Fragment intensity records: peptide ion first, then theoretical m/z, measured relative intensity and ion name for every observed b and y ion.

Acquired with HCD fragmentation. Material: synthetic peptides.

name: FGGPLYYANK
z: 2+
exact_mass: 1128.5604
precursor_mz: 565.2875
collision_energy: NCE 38
"mass/charge","Intensity [%]","Annotation"
"147.113","28","y1"
"205.097","83","b2"
"261.156","80","y2"
"262.119","26","b3"
"332.193","81","y3"
"359.171","4","b4"
"386.205","7","y6++"
"434.732","22","y7++"
"472.255","3","b5"
"495.256","100","y4"
"635.319","3","b6"
"658.320","98","y5"
"771.404","38","y6"
"868.456","16","y7"
"925.478","11","y8"
"982.499","27","y9"
$$$$

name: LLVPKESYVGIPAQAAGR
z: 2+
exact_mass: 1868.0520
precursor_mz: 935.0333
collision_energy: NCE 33
"mass/charge","Intensity [%]","Annotation"
"175.119","12","y1"
"227.175","47","b2"
"232.140","3","y2"
"303.178","4","y3"
"326.244","4","b3"
"374.215","5","y4"
"502.273","2","y5"
"573.310","2","y6"
"670.363","76","y7"
"680.434","4","b6"
"723.889","11","y14++"
"767.466","1","b7"
"772.415","100","y15++"
"783.447","8","y8"
"821.949","11","y16++"
"840.469","60","y9"
"930.529","2","b8"
"939.537","32","y10"
"1029.598","2","b9"
"1102.600","17","y11"
"1189.632","33","y12"
"1318.675","32","y13"
"1446.770","7","y14"
"1543.823","47","y15"
"1642.891","2","y16"
$$$$

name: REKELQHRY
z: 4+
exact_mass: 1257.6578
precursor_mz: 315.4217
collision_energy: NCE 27
"mass/charge","Intensity [%]","Annotation"
"182.081","14","y1"
"238.124","30","y3++"
"286.151","69","b2"
"302.154","21","y4++"
"338.182","35","y2"
"358.696","42","y5++"
"423.217","52","y6++"
"475.241","100","y3"
"603.300","34","y4"
$$$$

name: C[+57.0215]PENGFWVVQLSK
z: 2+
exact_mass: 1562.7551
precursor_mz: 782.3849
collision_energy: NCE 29
"mass/charge","Intensity [%]","Annotation"
"147.113","24","y1"
"234.145","68","y2"
"258.091","45","b2"
"347.229","54","y3"
"387.133","84","b3"
"475.287","62","y4"
"501.176","14","b4"
"558.198","10","b5"
"574.356","81","y5"
"673.424","51","y6"
"702.370","69","y12++"
"705.266","10","b6"
"859.504","100","y7"
"990.414","27","b8"
"1006.572","28","y8"
"1063.594","67","y9"
"1089.482","11","b9"
"1177.636","62","y10"
"1306.679","33","y11"
"1403.732","9","y12"
$$$$

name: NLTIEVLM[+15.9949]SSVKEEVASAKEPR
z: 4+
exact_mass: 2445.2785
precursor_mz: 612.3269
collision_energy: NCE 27
"mass/charge","Intensity [%]","Annotation"
"175.119","3","y1"
"228.134","30","b2"
"272.172","19","y2"
"329.182","11","b3"
"379.711","4","y7++"
"401.214","3","y3"
"429.246","4","y8++"
"529.309","3","y4"
"555.282","5","y15+++"
"592.977","14","y16+++"
"622.336","3","y11++"
"626.000","17","y17+++"
"669.014","45","y18+++"
"671.870","3","y12++"
"687.378","6","y6"
"706.709","51","y19+++"
"715.386","4","y13++"
"740.391","100","y20+++"
"758.416","5","y7"
"758.902","8","y14++"
"778.086","2","y21+++"
"832.420","15","y15++"
"857.484","4","y8"
"888.962","14","y16++"
"923.977","4","b17++"
"938.496","8","y17++"
"1003.017","19","y18++"
"1059.559","2","y19++"
$$$$

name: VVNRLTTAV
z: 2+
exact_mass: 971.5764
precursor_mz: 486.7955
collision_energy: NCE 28
"mass/charge","Intensity [%]","Annotation"
"118.086","53","y1"
"189.123","40","y2"
"199.144","24","b2"
"290.171","8","y3"
"342.214","4","b6++"
"391.219","2","y4"
"392.737","6","b7++"
"428.256","8","b8++"
"437.261","3","y8++"
"469.288","14","b4"
"582.372","12","b5"
"660.404","4","y6"
"683.420","32","b6"
"774.447","100","y7"
"784.468","63","b7"
"855.505","99","b8"
"873.515","27","y8"
$$$$

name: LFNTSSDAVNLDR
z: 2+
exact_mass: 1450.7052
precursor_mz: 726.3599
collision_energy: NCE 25
"mass/charge","Intensity [%]","Annotation"
"175.119","12","y1"
"261.160","54","b2"
"290.146","14","y2"
"375.203","27","b3"
"403.230","9","y3"
"476.250","21","b4"
"488.738","1","y9++"
"517.273","44","y4"
"539.262","3","y10++"
"563.282","7","b5"
"596.284","22","y11++"
"616.341","23","y5"
"650.314","2","b6"
"669.818","19","y12++"
"687.378","28","y6"
"765.341","5","b7"
"802.405","34","y7"
"836.378","2","b8"
"889.437","75","y8"
"935.447","5","b9"
"976.469","100","y9"
"1049.490","1","b10"
"1077.517","52","y10"
"1162.574","3","b11"
"1191.560","75","y11"
"1277.601","2","b12"
"1338.628","3","y12"
$$$$